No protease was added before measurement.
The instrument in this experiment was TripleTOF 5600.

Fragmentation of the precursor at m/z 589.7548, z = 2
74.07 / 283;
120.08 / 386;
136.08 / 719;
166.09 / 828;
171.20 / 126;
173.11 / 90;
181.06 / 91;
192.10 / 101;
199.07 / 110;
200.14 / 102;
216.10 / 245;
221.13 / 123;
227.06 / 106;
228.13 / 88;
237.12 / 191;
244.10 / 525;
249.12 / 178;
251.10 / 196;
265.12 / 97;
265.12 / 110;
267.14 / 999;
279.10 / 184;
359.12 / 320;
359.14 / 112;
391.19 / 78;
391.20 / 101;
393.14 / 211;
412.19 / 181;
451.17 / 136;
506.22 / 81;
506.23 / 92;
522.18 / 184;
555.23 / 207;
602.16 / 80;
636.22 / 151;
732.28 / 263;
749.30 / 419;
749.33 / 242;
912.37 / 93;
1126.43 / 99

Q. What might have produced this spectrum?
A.
  NEDYNLYTF - 0.99

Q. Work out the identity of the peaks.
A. 120.08 -> immonium F, 136.08 -> immonium Y, 166.09 -> y1, 200.14 -> internal-NL-CO, 216.10 -> a2, 227.06 -> b2-NH3, 228.13 -> internal-NL, 237.12 -> internal-YT-CO, 244.10 -> b2, 249.12 -> y2-H2O, 251.10 -> internal-DY-CO, 265.12 -> internal-YT, 267.14 -> y2, 279.10 -> internal-DY, 359.12 -> b3, 393.14 -> internal-DYN, 412.19 -> y3-H2O, 522.18 -> b4, 636.22 -> b5, 732.28 -> b6-NH3, 749.30 -> b6, 912.37 -> b7

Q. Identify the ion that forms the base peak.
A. The ion observed at m/z 267.14 is y2. It represents the last 2 residues (TF), charge 1+.

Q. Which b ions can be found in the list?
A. b2, b3, b4, b5, b6 and b7.